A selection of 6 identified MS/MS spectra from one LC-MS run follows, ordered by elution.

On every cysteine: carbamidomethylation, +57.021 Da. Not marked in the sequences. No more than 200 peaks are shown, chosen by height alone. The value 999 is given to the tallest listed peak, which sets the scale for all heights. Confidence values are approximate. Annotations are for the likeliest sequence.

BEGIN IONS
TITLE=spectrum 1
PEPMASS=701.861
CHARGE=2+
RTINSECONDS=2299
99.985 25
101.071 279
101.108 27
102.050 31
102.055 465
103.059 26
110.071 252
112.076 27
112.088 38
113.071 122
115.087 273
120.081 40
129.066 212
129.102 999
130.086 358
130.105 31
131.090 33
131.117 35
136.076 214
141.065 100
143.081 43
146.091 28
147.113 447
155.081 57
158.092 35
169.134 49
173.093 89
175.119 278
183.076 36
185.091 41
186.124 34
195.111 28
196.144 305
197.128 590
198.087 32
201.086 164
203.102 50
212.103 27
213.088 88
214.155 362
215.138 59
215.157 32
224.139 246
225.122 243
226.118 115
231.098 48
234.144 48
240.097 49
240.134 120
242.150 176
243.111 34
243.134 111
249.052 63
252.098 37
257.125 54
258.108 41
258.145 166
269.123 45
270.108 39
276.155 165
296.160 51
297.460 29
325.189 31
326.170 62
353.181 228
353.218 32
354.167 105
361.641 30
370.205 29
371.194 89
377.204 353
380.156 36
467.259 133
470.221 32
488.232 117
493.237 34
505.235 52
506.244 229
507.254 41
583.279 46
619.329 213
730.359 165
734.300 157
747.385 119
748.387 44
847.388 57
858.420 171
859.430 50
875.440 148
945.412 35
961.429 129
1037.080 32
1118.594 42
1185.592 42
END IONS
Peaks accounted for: 147.113 = y1 +K, 276.155 = y2 +E, 377.204 = y3 +T, 506.244 = y4 +E, 619.329 = y5 +L, 747.385 = y6 +Q, 875.440 = y7 +Q, 242.150 = b2 +QL, 371.194 = b3 +E, 129.102 = y1-H2O, 130.086 = y1-NH3, 258.145 = y2-H2O, 488.232 = y4-H2O, 730.359 = y6-NH3, 858.420 = y7-NH3, 224.139 = b2-H2O, 225.122 = b2-NH3, 353.181 = b3-H2O, 354.167 = b3-NH3, 101.071 = a1, 214.155 = a2, 370.205 = int(QQL), 101.108 = Imm-K, 102.055 = Imm-E, 103.059 = Imm-E M+1, 130.105 = y1-H2O M+1, 131.090 = y1-NH3 M+1, 215.157 = a2 M+1, 748.387 = y6 M+1, 859.430 = y7-NH3 M+1
Candidate: QLER(cit)QQLETEK - 95%
Monoisotopic mass: 1401.7100 Da | Explained intensity: 53% | From protein: Ezrin (EZR, P15311) | Protein's organism: Homo sapiens | Order not shown by the fragments: Q1-L2

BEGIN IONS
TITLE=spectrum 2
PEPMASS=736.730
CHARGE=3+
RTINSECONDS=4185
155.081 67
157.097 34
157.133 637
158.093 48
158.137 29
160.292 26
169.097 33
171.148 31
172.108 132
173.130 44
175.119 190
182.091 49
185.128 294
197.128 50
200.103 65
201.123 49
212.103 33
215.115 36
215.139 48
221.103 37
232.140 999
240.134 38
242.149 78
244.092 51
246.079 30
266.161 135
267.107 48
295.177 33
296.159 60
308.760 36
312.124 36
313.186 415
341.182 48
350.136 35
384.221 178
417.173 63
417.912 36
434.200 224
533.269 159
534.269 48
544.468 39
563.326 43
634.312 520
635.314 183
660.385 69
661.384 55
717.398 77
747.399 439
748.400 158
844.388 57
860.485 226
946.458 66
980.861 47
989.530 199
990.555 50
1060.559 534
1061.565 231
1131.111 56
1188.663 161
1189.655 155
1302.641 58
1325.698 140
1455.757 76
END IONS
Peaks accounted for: 175.119 = y1 +R, 232.140 = y2 +G, 434.200 = y4 +SD, 533.269 = y5 +V, 634.312 = y6 +T, 747.399 = y7 +I, 860.485 = y8 +I, 989.530 = y9 +E, 1060.559 = y10 +A, 1188.663 = y11 +K, 1325.698 = y12 +H, 185.128 = b2 +AL, 313.186 = b3 +Q, 384.221 = b4 +A, 158.093 = y1-NH3, 215.115 = y2-NH3, 417.173 = y4-NH3, 295.177 = b3-H2O, 296.159 = b3-NH3, 157.133 = a2, 172.108 = int(QA-CO), 173.130 = int(TV-CO), 197.128 = int(IT-H2O), 200.103 = int(QA), 201.123 = int(TV), 215.139 = int(IT), 242.149 = int(LQ), 266.161 = int(HK), 267.107 = int(EH), 158.137 = a2 M+1, 534.269 = y5 M+1, 635.314 = y6 M+1, 748.400 = y7 M+1, 1061.565 = y10 M+1
Candidate: ALQALQQEHKAEIITVSDGR via the M+1 peak - 90%
Monoisotopic mass: 2206.1706 Da | Explained intensity: 82% | From protein: Vacuolar protein-sorting-associated protein 25 (VPS25, Q9BRG1) | Protein's organism: Homo sapiens | Order not shown by the fragments: A1-L2, L5-E8, S17-D18

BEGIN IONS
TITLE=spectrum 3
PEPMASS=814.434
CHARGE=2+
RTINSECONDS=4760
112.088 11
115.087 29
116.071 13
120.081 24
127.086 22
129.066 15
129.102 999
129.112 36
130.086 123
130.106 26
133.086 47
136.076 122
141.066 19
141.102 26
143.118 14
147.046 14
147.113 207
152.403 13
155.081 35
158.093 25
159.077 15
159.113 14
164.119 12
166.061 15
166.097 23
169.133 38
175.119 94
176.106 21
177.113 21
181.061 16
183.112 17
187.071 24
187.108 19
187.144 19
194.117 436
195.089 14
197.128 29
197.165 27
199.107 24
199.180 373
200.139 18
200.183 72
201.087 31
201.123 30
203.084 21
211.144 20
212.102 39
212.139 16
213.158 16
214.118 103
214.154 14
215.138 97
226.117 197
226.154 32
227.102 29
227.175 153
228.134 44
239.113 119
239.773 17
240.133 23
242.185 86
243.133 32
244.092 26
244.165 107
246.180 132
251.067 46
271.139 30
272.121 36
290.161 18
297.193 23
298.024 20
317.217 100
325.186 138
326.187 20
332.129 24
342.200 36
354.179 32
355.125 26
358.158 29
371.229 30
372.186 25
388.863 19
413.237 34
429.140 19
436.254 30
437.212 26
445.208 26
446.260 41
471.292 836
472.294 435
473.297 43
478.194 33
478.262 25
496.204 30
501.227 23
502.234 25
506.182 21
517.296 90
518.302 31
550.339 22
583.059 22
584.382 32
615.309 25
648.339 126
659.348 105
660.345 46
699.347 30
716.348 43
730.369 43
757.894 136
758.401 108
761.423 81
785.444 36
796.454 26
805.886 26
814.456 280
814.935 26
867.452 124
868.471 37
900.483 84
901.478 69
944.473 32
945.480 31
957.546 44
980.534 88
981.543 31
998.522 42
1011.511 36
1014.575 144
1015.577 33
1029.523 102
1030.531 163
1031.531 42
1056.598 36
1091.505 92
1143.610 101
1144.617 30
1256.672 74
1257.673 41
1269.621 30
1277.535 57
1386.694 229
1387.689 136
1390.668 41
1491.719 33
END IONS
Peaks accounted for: 147.113 = y1 +K, 246.180 = y2 +V, 317.217 = y3 +A, 446.260 = y4 +E, 517.296 = y5 +A, 648.339 = y6 +M, 761.423 = y7 +L, 957.546 = y9 +PV, 1014.575 = y10 +G, 1143.610 = y11 +E, 1386.694 = y14 +GGE, 757.894 = y15 2+ +K, 242.185 = b2 +LK, 867.452 = b9, 980.534 = b10 +L, 129.102 = y1-H2O, 130.086 = y1-NH3, 244.092 = int(GGE), 272.121 = int(AEA), 332.129 = int(MAE), 372.186 = int(KGGE), 445.208 = int(LMAE), 130.106 = y1-H2O M+1, 518.302 = y5 M+1, 758.401 = y15 2+ M+1, 981.543 = b10 M+1, 1015.577 = y10 M+1, 1144.617 = y11 M+1, 1387.689 = y14 M+1
Candidate: LKGGEEGPVLMAEAVK - 90%
Monoisotopic mass: 1626.8651 Da | Explained intensity: 33% | From protein: Unconventional myosin-Ia (MYO1A, Q9UBC5) | Protein's organism: Homo sapiens | Order not shown by the fragments: G3-E5, P8-V9

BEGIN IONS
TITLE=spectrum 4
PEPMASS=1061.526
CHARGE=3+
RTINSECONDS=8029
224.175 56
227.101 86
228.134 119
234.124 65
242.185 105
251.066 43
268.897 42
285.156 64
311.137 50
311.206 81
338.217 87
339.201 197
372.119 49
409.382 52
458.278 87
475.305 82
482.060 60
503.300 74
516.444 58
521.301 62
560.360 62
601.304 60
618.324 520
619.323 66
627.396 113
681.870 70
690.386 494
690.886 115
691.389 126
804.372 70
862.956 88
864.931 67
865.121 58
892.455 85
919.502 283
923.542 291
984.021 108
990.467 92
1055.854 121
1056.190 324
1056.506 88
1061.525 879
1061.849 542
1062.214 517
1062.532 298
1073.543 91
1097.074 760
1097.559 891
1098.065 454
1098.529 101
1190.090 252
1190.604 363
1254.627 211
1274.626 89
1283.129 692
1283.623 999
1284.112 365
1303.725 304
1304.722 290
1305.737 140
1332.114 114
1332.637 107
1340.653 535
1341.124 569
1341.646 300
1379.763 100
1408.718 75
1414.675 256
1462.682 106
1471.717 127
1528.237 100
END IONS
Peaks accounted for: 627.396 = y5, 923.542 = y8 +PAQ, 1379.763 = y11 +NWR, 690.386 = y11 2+, 862.956 = y14 2+ +MVD, 919.502 = y15 2+ +L, 984.021 = y16 2+ +E, 1097.074 = y18 2+ +PE, 1190.090 = y20 2+ +GE, 1254.627 = y21 2+ +E, 1283.129 = y22 2+ +G, 1340.653 = y23 2+ +N(deam), 242.185 = b2 +KL, 503.300 = b4 +NF, 618.324 = b5 +N(deam), 990.467 = b9, 681.870 = y11-NH3 2+, 1274.626 = y22-NH3 2+, 1332.114 = y23-NH3 2+, 1462.682 = y25-NH3 2+, 224.175 = b2-H2O, 338.217 = b3-H2O, 339.201 = b3-NH3, 601.304 = b5-NH3, 475.305 = a4, 1055.854 = prec-NH3 3+, 1061.525 = prec 3+, 227.101 = int(EP), 228.134 = int(LN), 619.323 = b5 M+1, 690.886 = y11 2+ M+1, 691.389 = y11 2+ M+2, 1056.190 = prec-NH3 3+ M+1, 1283.623 = y22 2+ M+1
Candidate: KLNFN(deam)GEGEPEELMVDNWRPAQPLKNR - 90%
Monoisotopic mass: 3181.5615 Da | Explained intensity: 54% | From protein: Carbonic anhydrase 2 (CA2, P00918) | Protein's organism: Homo sapiens | Order not shown by the fragments: K1-L2, N3-F4, G8-E9, P10-E11, M14-D16, N17-R19, P20-Q22, P23-R27

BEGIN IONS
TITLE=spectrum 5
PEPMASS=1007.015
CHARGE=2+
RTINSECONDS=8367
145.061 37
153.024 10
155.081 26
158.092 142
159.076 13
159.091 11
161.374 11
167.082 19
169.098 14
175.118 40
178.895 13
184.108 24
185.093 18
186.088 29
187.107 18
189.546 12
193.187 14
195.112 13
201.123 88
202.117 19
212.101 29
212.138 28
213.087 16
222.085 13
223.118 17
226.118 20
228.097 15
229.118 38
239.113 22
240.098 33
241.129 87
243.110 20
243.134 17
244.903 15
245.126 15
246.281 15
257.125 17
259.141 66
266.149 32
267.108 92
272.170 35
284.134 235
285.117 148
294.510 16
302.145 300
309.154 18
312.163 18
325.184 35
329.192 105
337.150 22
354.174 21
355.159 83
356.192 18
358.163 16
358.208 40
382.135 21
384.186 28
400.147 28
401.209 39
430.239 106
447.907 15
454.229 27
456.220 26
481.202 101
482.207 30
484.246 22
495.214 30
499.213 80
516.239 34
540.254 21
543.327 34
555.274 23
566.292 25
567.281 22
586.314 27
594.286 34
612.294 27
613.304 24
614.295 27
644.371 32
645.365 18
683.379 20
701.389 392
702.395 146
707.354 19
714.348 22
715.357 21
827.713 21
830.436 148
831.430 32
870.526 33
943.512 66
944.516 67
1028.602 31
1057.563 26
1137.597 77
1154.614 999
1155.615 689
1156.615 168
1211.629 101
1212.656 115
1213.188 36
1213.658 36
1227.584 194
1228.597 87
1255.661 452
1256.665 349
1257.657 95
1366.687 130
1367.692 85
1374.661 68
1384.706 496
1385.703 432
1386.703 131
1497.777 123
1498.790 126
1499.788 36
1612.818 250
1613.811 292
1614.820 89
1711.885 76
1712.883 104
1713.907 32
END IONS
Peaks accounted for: 175.118 = y1 +R, 272.170 = y2 +P, 329.192 = y3 +G, 430.239 = y4 +T, 543.327 = y5 +L, 644.371 = y6 +T, 701.389 = y7 +G, 830.436 = y8 +E, 943.512 = y9 +L, 1057.563 = y10 +N, 1154.614 = y11 +P, 1255.661 = y12 +T, 1384.706 = y13 +E, 1497.777 = y14 +I, 1612.818 = y15 +D, 1711.885 = y16 +V, 145.061 = b2 +GS, 302.145 = b3 +R(cit), 401.209 = b4 +V, 516.239 = b5 +D, 158.092 = y1-NH3, 312.163 = y3-NH3, 683.379 = y7-H2O, 1137.597 = y11-NH3, 1366.687 = y13-H2O, 284.134 = b3-H2O, 285.117 = b3-NH3, 384.186 = b4-NH3, 499.213 = b5-NH3, 612.294 = b6-NH3, 155.081 = int(GP), 159.076 = int(GT), 184.108 = int(PN-CO), 201.123 = int(DI-CO), 212.101 = int(PN), 229.118 = int(DI), 243.134 = int(IE), 245.126 = int(SR(cit)), 325.184 = int(PNL), 454.229 = int(PNLE), 702.395 = y7 M+1, 944.516 = y9 M+1, 1155.615 = y11 M+1, 1156.615 = y11 M+2, 1256.665 = y12 M+1, 1367.692 = y13-H2O M+1, 1385.703 = y13 M+1, 1386.703 = y13 M+2, 1498.790 = y14 M+1, 1499.788 = y14 M+2, 1613.811 = y15 M+1, 1614.820 = y15 M+2, 1712.883 = y16 M+1
Candidate: GSR(cit)VDIETPNLEGTLTGPR - 99%
Monoisotopic mass: 2012.0174 Da | Explained intensity: 76% | From protein: Neuroblast differentiation-associated protein AHNAK (AHNAK, Q09666) | Protein's organism: Homo sapiens | Order not shown by the fragments: G1-S2

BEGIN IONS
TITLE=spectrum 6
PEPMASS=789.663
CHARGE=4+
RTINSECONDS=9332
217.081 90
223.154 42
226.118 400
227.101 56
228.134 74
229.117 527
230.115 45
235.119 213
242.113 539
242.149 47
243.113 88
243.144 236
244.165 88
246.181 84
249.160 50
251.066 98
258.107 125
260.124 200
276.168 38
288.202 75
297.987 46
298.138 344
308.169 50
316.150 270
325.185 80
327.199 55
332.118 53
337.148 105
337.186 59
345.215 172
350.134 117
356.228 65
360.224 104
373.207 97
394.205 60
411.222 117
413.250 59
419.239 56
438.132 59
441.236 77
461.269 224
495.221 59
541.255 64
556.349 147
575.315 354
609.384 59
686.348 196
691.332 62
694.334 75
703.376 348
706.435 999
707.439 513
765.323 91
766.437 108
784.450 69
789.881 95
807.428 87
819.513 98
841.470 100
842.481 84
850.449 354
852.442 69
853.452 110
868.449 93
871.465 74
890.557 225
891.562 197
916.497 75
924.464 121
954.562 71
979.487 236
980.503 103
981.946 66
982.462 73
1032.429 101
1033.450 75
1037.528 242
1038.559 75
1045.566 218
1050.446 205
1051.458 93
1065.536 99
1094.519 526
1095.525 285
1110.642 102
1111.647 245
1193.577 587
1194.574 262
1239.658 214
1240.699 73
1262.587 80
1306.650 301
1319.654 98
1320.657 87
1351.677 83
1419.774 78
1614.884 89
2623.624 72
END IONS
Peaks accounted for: 246.181 = y2 +VK, 360.224 = y3 +N, 461.269 = y4 +T, 575.315 = y5 +N, 703.376 = y6 +Q, 850.449 = y7 +F, 979.487 = y8 +E, 1094.519 = y9 +D, 1193.577 = y10 +V, 1306.650 = y11 +I, 1419.774 = y12 +I, 807.428 = y14 2+ +GH, 871.465 = y15 2+ +K, 229.117 = b2 +DL, 316.150 = b3 +S, 784.450 = b7, 841.470 = b8 +G, 954.562 = b9 +I, 868.449 = b16 2+, 686.348 = y6-NH3, 298.138 = b3-H2O, 411.222 = b4-H2O, 766.437 = b7-H2O, 916.497 = b17-NH3 2+, 356.228 = int(LNK), 413.250 = int(NKLG), 1095.525 = y9 M+1, 1194.574 = y10 M+1
Candidate: DLSLNKLGIQTDDKGHIIVDEFQNTNVK via the M+1 peak - 90%
Monoisotopic mass: 3153.6306 Da | Explained intensity: 40% | From protein: Glutathione reductase, mitochondrial (GSR, P00390) | Protein's organism: Homo sapiens | Order not shown by the fragments: D1-L2, L4-L7, Q10-D13, G15-H16, V27-K28

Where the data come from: This sample is of Homo sapiens origin. Conditions of this sample: material: colon mucosa biopsy; clinical group: rheumatoid arthritis, gastrointestinal healthy; method: label-free LC-MS/MS, Q Exactive Plus, positive DDA. Digestion: trypsin. Frag. method: HCD.